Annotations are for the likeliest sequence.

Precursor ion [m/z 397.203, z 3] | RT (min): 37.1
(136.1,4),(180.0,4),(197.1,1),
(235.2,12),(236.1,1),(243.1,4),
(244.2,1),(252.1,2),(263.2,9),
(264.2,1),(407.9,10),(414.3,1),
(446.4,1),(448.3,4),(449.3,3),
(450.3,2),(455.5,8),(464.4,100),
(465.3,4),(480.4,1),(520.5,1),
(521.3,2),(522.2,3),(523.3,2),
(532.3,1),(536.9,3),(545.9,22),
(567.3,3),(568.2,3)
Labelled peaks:
  136.1 Y immonium
  235.2 a2
  263.2 b2
  407.9 y7(2+)
  464.4 y8(2+)
  536.9 y9-H2O(2+)
  545.9 y9(2+)
Peptide: VYLTANSEHR (90%)
Chemical formula: C51H80N16O17; Calculated monoisotopic mass: 1188.5887 Da; Intensity explained: 75%; Bonds covered: 3 of 9; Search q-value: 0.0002; From protein: Cytidylate kinase (cmk, Q6MP09); Location: 143-152; Precursor neutral mass: 1188.587 Da

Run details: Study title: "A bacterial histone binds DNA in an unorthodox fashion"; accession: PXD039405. Recorded for this sample: organism: Bdellovibrio bacteriovorus; material: cells; extract: sucrose gradient top fraction (soluble cytosolic proteins); method: LTQ Orbitrap Velos, CID, 120 min stepped gradient. Proteolytic enzyme: trypsin. How were the ions fragmented? By CID. Fragment tolerance: 0.5 m/z.